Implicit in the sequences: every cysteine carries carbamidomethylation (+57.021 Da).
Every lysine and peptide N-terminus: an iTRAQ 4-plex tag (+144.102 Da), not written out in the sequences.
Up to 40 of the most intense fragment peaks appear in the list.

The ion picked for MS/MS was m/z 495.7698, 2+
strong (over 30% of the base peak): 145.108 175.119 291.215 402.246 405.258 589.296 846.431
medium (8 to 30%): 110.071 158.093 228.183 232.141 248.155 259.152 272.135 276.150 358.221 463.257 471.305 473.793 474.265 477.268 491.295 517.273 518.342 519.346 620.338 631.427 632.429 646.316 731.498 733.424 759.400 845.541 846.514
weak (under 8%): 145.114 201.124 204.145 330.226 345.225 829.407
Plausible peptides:
* SLEDLNR - 99%
Modified residues: only the fixed ones
Formula: C38[13C]3H71N12[15N]O15
Source protein: Apolipoprotein A-IV (Apoa4, P06728)
Protein positions: 288-294
Taxon: Mus musculus
What each peak is: 175.119 y1 | 402.246 y3 | 517.273 y4 | 646.316 y5 | 759.400 y6 | 232.141 b1 | 345.225 b2 | 474.265 b3 | 589.296 b4 | 158.093 y1-NH3 | 272.135 y2-NH3 | 204.145 a1 | 145.108 cleaved tag

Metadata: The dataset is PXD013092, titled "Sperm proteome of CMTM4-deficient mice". Sample: Mus musculus. Conditions of this sample: material: sperm; itraq mix: Cmtm4 knockout and wild type. The peptides result from digestion with trypsin. MS used: Q Exactive.